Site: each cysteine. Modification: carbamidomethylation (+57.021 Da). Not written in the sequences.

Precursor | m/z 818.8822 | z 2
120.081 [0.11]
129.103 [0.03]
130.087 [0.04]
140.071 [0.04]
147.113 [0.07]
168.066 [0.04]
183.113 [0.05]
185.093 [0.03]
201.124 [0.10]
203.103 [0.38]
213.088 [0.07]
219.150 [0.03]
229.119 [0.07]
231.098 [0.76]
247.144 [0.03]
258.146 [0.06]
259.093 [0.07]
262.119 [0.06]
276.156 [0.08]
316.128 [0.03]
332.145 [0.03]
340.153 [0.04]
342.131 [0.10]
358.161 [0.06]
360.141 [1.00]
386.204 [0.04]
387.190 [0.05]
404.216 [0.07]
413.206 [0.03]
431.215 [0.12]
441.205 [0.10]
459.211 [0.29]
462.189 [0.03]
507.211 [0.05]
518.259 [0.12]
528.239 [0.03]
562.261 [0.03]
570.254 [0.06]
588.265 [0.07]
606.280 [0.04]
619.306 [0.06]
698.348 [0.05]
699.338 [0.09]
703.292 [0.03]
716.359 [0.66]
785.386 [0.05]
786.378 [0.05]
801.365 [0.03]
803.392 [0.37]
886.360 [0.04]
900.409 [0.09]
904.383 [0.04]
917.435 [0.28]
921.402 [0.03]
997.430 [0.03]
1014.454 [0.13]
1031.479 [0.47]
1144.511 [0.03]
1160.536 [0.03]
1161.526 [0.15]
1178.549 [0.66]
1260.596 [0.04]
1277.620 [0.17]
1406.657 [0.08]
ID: TEEVFNNSPTNQEK (confidence 0.99)
Mods: none; Molecular formula: C68H105N19O28; Monoisotopic mass: 1635.7376 Da; Share of listed intensity explained: 92%; Species: Homo sapiens; Observed mass: 1635.750 Da
Interpreted peaks:
147.113 y1+
276.156 y2+
404.216 y3+
518.259 y4+
619.306 y5+
716.359 y6+
803.392 y7+
917.435 y8+
1031.479 y9+
1178.549 y10+
1277.620 y11+
1406.657 y12+
231.098 b2+
360.141 b3+
459.211 b4+
606.280 b5+
921.402 b8+
129.103 y1-H2O+
130.087 y1-NH3+
258.146 y2-H2O+
386.204 y3-H2O+
387.190 y3-NH3+
698.348 y6-H2O+
699.338 y6-NH3+
785.386 y7-H2O+
900.409 y8-NH3+
1014.454 y9-NH3+
1160.536 y10-H2O+
1161.526 y10-NH3+
1260.596 y11-NH3+
213.088 b2-H2O+
342.131 b3-H2O+
588.265 b5-H2O+
703.292 b6-NH3+
203.103 a2+
332.145 a3+
431.215 a4+
185.093 internal SP
201.124 internal EV-CO
219.150 internal VF-CO
229.119 internal EV
247.144 internal VF
259.093 internal EE
262.119 internal FN
316.128 internal NNS
340.153 internal EEV-H2O
358.161 internal EEV
570.254 internal PTNQE
120.081 immonium F

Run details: The sample was obtained from Homo sapiens. How were the ions fragmented? By HCD.